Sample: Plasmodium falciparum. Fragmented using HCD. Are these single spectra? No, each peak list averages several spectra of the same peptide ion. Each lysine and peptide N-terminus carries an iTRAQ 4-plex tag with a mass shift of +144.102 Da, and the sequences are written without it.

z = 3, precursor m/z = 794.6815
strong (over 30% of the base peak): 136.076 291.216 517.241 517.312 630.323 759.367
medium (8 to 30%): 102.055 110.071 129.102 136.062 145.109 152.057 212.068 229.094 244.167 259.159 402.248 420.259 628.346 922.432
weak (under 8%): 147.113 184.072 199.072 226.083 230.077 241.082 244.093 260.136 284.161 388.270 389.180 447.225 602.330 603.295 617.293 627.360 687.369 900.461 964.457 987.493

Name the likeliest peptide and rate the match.
DEQIEYIS[+79.9663]ESGDM[+15.9949]QPEK
Chance of being right: 0.85
Alternative assignments: DEQIEYISES[+79.9663]GDM[+15.9949]QPEK - 0.15
Positional isomers that this scan does not fully resolve.

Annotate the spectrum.
E immonium (102.055), Y immonium (136.076), whole tag (145.109), y3^2 (259.159), b1 (260.136), y1 (291.216), b2 (389.180), y2-18 (402.248), y2 (420.259), b3 (517.241), y3 (517.312), a4 (602.330), y4-18 (627.360), y4-17 (628.346), b4 (630.323), b5 (759.367), y7-64 (900.461), b6 (922.432), y7 (964.457), y8-64 (987.493)

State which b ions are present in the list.
b1, b2, b3, b4, b5 and b6.